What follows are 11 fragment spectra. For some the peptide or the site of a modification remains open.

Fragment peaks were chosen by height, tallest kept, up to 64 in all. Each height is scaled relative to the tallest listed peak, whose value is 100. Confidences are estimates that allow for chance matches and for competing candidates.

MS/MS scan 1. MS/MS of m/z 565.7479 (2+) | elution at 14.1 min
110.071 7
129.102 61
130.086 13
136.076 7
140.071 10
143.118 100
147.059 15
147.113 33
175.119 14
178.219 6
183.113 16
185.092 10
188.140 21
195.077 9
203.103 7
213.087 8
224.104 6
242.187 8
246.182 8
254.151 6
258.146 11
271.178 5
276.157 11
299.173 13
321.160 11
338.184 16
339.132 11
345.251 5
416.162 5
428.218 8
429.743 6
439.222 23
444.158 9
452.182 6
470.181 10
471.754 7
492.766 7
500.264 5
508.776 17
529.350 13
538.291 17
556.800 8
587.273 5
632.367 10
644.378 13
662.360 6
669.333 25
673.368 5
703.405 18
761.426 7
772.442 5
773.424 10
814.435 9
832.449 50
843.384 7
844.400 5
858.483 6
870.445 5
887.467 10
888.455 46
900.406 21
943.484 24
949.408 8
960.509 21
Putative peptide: ETGC[+71.0371]MVYEK
Confidence in the match: 90%
PTMs: propionamide on C4 | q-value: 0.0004 | Protein match: Sodium-coupled neutral amino acid symporter 1 (SLC38A1, Q9H2H9) | Position in protein: 128-136 | Measured neutral mass: 1129.481 Da | Order not fixed by the main ion series: E1-T2
Marked peaks: 129.10 -> y1-H2O, 130.09 -> y1-NH3, 136.08 -> imm. Y, 147.11 -> y1, 203.10 -> a2, 213.09 -> b2-H2O, 258.15 -> y2-H2O, 276.16 -> y2, 439.22 -> y3, 444.16 -> b4-H2O, 538.29 -> y4, 669.33 -> y5, 843.38 -> y6, 900.41 -> y7

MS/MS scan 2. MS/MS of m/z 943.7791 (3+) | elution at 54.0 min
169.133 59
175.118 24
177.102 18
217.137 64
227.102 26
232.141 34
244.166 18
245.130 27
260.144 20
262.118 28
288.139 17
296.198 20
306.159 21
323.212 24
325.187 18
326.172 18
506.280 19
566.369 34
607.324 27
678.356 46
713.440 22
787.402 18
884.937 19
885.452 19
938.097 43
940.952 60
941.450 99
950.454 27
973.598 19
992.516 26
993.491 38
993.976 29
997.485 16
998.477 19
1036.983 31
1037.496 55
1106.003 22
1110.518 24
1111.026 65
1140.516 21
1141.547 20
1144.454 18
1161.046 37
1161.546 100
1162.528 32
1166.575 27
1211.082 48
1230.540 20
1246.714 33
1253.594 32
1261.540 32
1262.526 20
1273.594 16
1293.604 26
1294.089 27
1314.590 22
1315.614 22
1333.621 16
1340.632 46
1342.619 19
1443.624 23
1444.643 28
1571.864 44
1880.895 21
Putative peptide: LMSSNSTDLPLNIEC[+71.0371]FMNDKDVSGK
Confidence in the match: 35%
Measured neutral mass: 2828.315 Da
Marked peaks: 217.14 -> a2, 245.13 -> b2, 938.10 -> parent-NH3³⁺, 940.95 -> y16²⁺, 941.45 -> y16²⁺ M+1, 997.49 -> y17²⁺, 1140.52 -> y10, 1141.55 -> b11-H2O, 1273.59 -> b12, 1314.59 -> y11, 1443.62 -> y12, 1880.90 -> y16

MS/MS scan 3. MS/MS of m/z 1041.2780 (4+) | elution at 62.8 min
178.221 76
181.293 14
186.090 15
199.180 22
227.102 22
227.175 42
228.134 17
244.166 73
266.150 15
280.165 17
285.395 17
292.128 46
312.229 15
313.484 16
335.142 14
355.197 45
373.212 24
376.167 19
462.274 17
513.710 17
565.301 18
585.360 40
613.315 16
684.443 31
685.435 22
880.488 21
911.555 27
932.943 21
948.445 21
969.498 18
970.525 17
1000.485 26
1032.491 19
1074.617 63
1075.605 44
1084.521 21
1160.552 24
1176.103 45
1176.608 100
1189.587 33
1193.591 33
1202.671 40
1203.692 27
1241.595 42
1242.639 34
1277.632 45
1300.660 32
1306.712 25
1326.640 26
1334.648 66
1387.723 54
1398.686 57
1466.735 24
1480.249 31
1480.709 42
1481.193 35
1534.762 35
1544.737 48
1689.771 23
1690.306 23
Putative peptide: ILVLDDTN[+0.9840]HERERLEQLFEMADQYQYQVVLVEPK
Confidence in the match: 25%
Competing matches: ILVLDDTNHERERLEQLFEMADQ[+0.9840]YQYQVVLVEPK (10%); ILVLDDTNHERERLEQLFEMADQYQYQVVLVEPK as its M+1 isotope (5%); ILVLDDTNHERERLEQ[+0.9840]LFEMADQYQYQVVLVEPK (5%)
Measured neutral mass: 4161.083 Da
Marked peaks for the leading candidate: 199.18 -> a2, 227.18 -> b2, 244.17 -> y2, 312.23 -> int VVL, 355.20 -> y3-H2O, 373.21 -> y3, 585.36 -> y5, 911.56 -> y8, 1074.62 -> y9, 1084.52 -> b26³⁺, 1176.61 -> b19²⁺, 1202.67 -> y10, 1277.63 -> b21²⁺, 1326.64 -> b22-NH3²⁺, 1480.71 -> b24²⁺, 1544.74 -> b25²⁺, 1690.31 -> b27²⁺

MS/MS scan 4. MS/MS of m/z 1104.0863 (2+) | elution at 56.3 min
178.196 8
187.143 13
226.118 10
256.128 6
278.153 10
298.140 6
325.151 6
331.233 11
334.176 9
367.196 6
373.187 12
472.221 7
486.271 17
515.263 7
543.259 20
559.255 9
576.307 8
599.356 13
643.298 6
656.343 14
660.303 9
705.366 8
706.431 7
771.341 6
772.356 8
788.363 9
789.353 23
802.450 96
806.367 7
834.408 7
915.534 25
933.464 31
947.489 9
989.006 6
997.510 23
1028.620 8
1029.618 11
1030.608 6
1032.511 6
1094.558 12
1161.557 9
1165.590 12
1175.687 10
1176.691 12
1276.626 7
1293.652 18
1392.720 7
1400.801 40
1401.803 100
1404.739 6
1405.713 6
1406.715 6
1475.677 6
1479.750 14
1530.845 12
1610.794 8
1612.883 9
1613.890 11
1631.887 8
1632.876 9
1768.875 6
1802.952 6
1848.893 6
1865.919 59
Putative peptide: TLKPGTMSPKAFLEEAQVMK as its M+1 isotope
Confidence in the match: 80%
Measured neutral mass: 2206.158 Da (M+1 peak)
Marked peaks: 187.14 -> a2, 278.15 -> y2, 576.31 -> y5, 705.37 -> y6, 834.41 -> y7, 947.49 -> y8, 1094.56 -> y9, 1165.59 -> y10

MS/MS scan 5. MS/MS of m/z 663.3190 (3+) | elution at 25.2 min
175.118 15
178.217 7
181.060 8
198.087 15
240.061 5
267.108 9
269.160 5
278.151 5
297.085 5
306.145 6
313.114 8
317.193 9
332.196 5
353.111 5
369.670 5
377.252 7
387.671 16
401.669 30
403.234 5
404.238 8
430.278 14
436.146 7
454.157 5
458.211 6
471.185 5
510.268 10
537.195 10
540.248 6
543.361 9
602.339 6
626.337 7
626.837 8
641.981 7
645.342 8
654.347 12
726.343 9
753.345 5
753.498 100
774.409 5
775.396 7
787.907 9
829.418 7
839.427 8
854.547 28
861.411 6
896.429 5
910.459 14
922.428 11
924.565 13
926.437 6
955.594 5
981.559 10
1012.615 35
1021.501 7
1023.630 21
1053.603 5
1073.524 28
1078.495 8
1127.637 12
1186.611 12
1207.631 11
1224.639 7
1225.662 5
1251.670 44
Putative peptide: HEM[+15.9949]PPH[+57.0215]IYAITDTAYR
Confidence in the match: 70%
Measured neutral mass: 1986.935 Da
Marked peaks: 175.12 -> y1, 267.11 -> b2, 401.67 -> b6²⁺, 458.21 -> b7²⁺, 510.27 -> y4, 641.98 -> parent-CH4SO³⁺, 726.34 -> y6, 787.91 -> y13²⁺, 829.42 -> y14-CH4SO²⁺, 839.43 -> y7, 861.41 -> y14²⁺, 910.46 -> y8, 1073.52 -> y9, 1186.61 -> y10

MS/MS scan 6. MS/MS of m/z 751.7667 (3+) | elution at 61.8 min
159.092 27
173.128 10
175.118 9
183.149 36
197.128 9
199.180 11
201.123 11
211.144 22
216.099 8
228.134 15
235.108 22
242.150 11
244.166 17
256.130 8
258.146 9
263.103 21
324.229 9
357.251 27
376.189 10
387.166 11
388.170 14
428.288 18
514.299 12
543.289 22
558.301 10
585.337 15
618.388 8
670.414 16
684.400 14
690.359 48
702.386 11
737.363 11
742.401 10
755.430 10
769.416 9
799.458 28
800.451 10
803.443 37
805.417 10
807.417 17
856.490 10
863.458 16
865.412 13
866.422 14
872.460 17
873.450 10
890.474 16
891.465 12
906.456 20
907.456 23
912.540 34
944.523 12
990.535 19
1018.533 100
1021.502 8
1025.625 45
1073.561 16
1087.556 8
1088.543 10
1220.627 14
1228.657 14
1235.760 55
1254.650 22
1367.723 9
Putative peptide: [+57.0215]-SREIFLSQPILLELEAPLK
Confidence in the match: 35%
Competing matches: SRE[+57.0215]IFLSQPILLELEAPLK (30%)
The doubt is over which residue is modified.
Measured neutral mass: 2252.278 Da
Marked peaks for the leading candidate: 173.13 -> int LS-CO, 183.15 -> int PI-CO, 201.12 -> int LS, 211.14 -> int PI, 216.10 -> int SQ, 324.23 -> int PIL, 357.25 -> y3, 428.29 -> y4, 543.29 -> b4, 558.30 -> b9²⁺, 618.39 -> y11²⁺, 670.41 -> y6, 690.36 -> b5, 799.46 -> y7, 803.44 -> b6, 872.46 -> b7-H2O, 873.45 -> b7-NH3, 890.47 -> b7, 912.54 -> y8, 990.54 -> a8, 1018.53 -> b8, 1025.63 -> y9, 1235.76 -> y11

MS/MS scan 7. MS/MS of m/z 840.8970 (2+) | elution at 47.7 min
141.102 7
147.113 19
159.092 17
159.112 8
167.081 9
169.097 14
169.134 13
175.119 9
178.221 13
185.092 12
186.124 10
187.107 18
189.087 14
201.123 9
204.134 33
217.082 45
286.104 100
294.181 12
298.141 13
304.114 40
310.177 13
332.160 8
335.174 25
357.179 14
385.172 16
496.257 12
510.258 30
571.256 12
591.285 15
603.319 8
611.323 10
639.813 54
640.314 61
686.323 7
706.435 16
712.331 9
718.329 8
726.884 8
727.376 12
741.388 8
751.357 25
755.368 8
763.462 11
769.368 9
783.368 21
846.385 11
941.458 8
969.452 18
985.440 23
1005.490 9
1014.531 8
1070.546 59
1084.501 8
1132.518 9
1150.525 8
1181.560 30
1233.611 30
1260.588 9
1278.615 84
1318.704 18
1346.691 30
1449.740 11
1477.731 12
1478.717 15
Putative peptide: SESVPPVTDW[+15.9949]AWYK
Confidence in the match: 70%
Measured neutral mass: 1679.779 Da
Marked peaks: 147.11 -> y1, 159.09 -> imm. W, 159.11 -> int SV-CO, 169.10 -> int SV-H2O, 187.11 -> int SV, 189.09 -> a2, 201.12 -> int VT, 217.08 -> b2, 286.10 -> b3-H2O, 294.18 -> int VPP, 304.11 -> b3, 310.18 -> y2, 385.17 -> b4-H2O, 496.26 -> y3, 510.26 -> int PPVTD, 591.29 -> y9²⁺, 639.81 -> y10²⁺, 640.31 -> y10²⁺ M+1, 712.33 -> int PPVTDW[+15.9949], 769.37 -> y5, 985.44 -> y7, 1084.50 -> y8, 1181.56 -> y9, 1278.62 -> y10

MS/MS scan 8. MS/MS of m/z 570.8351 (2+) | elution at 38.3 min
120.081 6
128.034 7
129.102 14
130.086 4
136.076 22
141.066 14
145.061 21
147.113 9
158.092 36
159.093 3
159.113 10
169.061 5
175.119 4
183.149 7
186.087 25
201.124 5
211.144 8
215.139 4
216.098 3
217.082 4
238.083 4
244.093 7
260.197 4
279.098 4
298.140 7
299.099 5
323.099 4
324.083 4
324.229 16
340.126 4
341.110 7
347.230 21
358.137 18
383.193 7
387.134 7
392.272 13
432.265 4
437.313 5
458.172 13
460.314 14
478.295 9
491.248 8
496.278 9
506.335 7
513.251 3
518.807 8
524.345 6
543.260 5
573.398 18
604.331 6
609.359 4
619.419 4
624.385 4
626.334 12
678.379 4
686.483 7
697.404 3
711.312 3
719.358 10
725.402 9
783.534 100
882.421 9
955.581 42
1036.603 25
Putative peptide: NAD[+57.0215]PILISLK
Confidence in the match: 90%
PTMs: carbamidomethylation on D3 | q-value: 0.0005 | Protein match: Coronin-1C (CORO1C, Q9ULV4) | Position in protein: 382-391 | Measured neutral mass: 1139.656 Da | Order not fixed by the main ion series: N1-A2
Marked peaks: 129.10 -> y1-H2O, 130.09 -> y1-NH3, 147.11 -> y1, 158.09 -> a2, 169.06 -> b2-NH3, 183.15 -> int PI-CO, 186.09 -> b2, 201.12 -> int IS, 211.14 -> int PI, 216.10 -> int AD[+57.0215]-CO, 244.09 -> int AD[+57.0215], 260.20 -> y2, 324.23 -> int PIL, 340.13 -> b3-H2O, 341.11 -> b3-NH3, 347.23 -> y3, 358.14 -> b3, 383.19 -> int D[+57.0215]PI, 392.27 -> y7²⁺, 437.31 -> int PILI, 460.31 -> y4, 478.30 -> y8²⁺, 496.28 -> int D[+57.0215]PIL, 524.35 -> int PILIS, 573.40 -> y5, 686.48 -> y6, 783.53 -> y7, 955.58 -> y8

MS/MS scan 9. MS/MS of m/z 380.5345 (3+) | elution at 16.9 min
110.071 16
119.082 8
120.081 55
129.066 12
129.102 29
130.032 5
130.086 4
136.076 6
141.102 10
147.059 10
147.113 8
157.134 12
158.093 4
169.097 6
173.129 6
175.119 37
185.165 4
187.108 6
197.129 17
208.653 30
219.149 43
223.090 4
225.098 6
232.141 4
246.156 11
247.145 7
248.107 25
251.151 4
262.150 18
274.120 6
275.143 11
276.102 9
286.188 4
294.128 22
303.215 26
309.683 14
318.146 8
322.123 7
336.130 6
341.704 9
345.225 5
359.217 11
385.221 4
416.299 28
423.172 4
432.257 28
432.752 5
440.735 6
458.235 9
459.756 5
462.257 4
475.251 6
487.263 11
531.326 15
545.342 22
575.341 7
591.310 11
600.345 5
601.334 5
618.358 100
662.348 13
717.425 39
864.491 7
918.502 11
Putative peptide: TC[+71.0371]FVSDLKR
Confidence in the match: 75%
Measured neutral mass: 1138.582 Da
Marked peaks: 120.08 -> imm. F, 158.09 -> y1-NH3, 169.10 -> int VS-H2O, 175.12 -> y1, 187.11 -> int VS, 208.65 -> y3²⁺, 219.15 -> int FV-CO, 247.15 -> int FV, 248.11 -> a2, 276.10 -> b2, 286.19 -> y2-NH3, 294.13 -> int C[+71.0371]F-CO, 303.22 -> y2, 309.68 -> y5²⁺, 322.12 -> int C[+71.0371]F, 359.22 -> y6²⁺, 416.30 -> y3, 423.17 -> b3, 432.75 -> y7²⁺, 531.33 -> y4, 600.35 -> y5-H2O, 601.33 -> y5-NH3, 618.36 -> y5, 717.43 -> y6, 864.49 -> y7

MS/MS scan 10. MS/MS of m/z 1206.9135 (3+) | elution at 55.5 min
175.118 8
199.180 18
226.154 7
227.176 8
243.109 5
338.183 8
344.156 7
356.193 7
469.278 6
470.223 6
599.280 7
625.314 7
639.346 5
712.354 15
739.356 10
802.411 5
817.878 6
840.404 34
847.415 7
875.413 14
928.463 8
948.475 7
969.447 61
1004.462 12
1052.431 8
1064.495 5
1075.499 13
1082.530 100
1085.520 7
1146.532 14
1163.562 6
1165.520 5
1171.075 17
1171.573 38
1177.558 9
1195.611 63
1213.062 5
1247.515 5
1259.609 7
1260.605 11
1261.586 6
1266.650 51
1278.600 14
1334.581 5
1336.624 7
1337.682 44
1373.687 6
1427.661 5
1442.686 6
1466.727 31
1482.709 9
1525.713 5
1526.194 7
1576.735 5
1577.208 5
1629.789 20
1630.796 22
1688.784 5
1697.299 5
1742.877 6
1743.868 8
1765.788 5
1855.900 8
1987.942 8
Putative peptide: LLGGQTSYQSAGDPKEDELYEAAIIETNC[+71.0371]IYR
Confidence in the match: 75%
Measured neutral mass: 3617.719 Da
Marked peaks: 175.12 -> y1, 199.18 -> a2, 226.15 -> int PK, 227.18 -> b2, 243.11 -> int GGQ, 338.18 -> y2, 344.16 -> int GGQT, 356.19 -> int LGGQ, 469.28 -> b5, 470.22 -> int DPKE, 625.31 -> y4, 639.35 -> b7-H2O, 712.35 -> int PKEDEL, 739.36 -> y5, 802.41 -> b8-H2O, 840.40 -> y6, 948.48 -> b9, 969.45 -> y7, 1082.53 -> y8, 1146.53 -> b12-NH3, 1163.56 -> b12, 1171.08 -> y19²⁺, 1171.57 -> y19²⁺ M+1, 1195.61 -> y9, 1261.59 -> b13-NH3, 1266.65 -> y10, 1278.60 -> b13, 1337.68 -> y11, 1466.73 -> y12, 1629.79 -> y13, 1630.80 -> y13 M+1, 1742.88 -> y14, 1743.87 -> y14 M+1

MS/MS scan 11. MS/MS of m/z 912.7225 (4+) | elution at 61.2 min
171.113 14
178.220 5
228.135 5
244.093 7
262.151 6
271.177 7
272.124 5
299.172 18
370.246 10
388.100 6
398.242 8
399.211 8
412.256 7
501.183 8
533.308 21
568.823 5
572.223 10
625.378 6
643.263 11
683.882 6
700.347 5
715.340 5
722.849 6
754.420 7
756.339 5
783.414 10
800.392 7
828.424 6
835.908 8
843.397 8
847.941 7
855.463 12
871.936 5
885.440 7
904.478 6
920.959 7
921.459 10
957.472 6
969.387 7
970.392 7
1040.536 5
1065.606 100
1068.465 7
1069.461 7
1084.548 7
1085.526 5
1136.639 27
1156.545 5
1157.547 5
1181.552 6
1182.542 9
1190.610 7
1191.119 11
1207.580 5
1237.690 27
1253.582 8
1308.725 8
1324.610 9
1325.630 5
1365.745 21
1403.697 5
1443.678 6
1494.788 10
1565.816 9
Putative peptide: VAAGVLC[+57.0215]ELAQD[+14.0157]KEAAEAIEAEGATAPLTELLHSR
Confidence in the match: 25%
Competing matches: VAAGVLC[+57.0215]ELAQDKEAAE[+14.0157]AIEAEGATAPLTELLHSR (20%); VAAGVLC[+57.0215]ELAQDKE[+14.0157]AAEAIEAEGATAPLTELLHSR (20%); VAAGVLC[+57.0215]ELAQDK[+14.0157]EAAEAIEAEGATAPLTELLHSR (10%)
The doubt is over which residue is modified.
Measured neutral mass: 3646.861 Da
Marked peaks for the leading candidate: 171.11 -> b2, 228.14 -> int AGV, 262.15 -> y2, 271.18 -> a4, 272.12 -> int EAA, 299.17 -> b4, 370.25 -> a5, 398.24 -> b5, 399.21 -> y3, 533.31 -> y9²⁺, 568.82 -> y10²⁺, 625.38 -> y5, 754.42 -> y6, 783.41 -> y15²⁺, 800.39 -> b8, 847.94 -> y16²⁺, 855.46 -> y7, 885.44 -> b17²⁺, 904.48 -> y17²⁺, 920.96 -> b18²⁺, 921.46 -> b18²⁺ M+1, 1065.61 -> y9, 1136.64 -> y10, 1237.69 -> y11, 1308.73 -> y12, 1365.75 -> y13, 1494.79 -> y14, 1565.82 -> y15

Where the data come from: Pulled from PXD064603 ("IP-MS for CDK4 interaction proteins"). Taxonomy: Homo sapiens. Digestion: trypsin. The peptide ions were fragmented by HCD; the mass spectrometer was Orbitrap Fusion Lumos.